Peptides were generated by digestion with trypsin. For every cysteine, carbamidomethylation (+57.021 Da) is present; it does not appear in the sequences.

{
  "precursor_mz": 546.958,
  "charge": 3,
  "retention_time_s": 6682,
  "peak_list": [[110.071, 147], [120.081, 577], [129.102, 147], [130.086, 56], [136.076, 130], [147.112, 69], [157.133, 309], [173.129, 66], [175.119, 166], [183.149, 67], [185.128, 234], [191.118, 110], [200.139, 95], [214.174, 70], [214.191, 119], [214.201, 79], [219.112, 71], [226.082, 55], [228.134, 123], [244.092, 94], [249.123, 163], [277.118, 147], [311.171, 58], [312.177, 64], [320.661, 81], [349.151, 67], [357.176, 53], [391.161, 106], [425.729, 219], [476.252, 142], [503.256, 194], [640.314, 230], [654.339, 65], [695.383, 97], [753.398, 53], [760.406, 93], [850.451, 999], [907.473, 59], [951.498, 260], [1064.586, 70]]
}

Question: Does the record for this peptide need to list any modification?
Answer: None to report.

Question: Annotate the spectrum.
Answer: Imm-H 110.071 | Imm-F 120.081 | a2 157.133 | y1 175.119 | b2 185.128 | internal AF-CO 191.118 | internal NL-CO 200.139 | internal AF 219.112 | internal EN-H2O 226.082 | internal NL 228.134 | internal EN 244.092 | internal FE-CO 249.123 | internal FE 277.118 | y5²⁺ 320.661 | internal ENL 357.176 | internal FEN 391.161 | y7²⁺ 425.729 | y8²⁺ 476.252 | y4 503.256 | y5 640.314 | y11²⁺ 654.339 | y6 753.398 | y7 850.451 | y8 951.498 | y9 1064.586

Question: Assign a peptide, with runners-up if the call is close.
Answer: IAFENLTPLHAQER
Posterior probability: 99%

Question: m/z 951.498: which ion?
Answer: m/z 951.498 is identified as y8, representing the last 8 residues (TPLHAQER), charge 1+.